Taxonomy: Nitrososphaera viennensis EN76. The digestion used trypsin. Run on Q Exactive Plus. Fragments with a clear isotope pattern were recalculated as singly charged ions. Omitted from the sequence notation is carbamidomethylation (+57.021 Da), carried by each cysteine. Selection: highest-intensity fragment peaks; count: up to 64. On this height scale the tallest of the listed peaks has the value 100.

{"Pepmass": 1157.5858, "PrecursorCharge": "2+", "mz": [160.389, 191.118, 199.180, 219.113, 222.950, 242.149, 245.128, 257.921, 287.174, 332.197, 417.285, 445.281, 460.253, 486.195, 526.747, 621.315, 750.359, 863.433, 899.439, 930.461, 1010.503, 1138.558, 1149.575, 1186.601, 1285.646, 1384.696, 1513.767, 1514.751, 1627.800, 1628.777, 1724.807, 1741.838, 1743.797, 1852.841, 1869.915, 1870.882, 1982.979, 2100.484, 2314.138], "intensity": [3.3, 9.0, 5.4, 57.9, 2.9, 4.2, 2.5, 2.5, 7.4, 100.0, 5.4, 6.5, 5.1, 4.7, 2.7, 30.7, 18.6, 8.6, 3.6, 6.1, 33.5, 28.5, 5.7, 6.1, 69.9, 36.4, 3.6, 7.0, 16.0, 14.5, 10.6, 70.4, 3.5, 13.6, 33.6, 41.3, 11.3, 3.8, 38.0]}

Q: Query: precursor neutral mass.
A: With 1.00728 as the proton mass, (m/z − 1.00728) × 2 = 2313.157 Da.

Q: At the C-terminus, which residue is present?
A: It is lysine (K).

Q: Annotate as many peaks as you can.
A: 191.12 is a2, 219.11 is b2, 242.15 is IQ internal, 332.20 is b3, 417.29 is a4, 445.28 is b4, 486.20 is QNNE internal, 621.32 is y5, 750.36 is y6, 863.43 is y7, 930.46 is b8, 1010.50 is y8, 1138.56 is y9, 1285.65 is y10, 1384.70 is y11, 1513.77 is y12, 1627.80 is y13, 1724.81 is y14-NH3, 1741.84 is y14, 1852.84 is y15-NH3, 1869.92 is y15, 1982.98 is y16

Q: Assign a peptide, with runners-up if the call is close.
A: FAIIQNNEVFQFLESACRK
Certainty: 0.99

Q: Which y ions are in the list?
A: y5, y6, y7, y8, y9, y10, y11, y12, y13, y14, y15 and y16.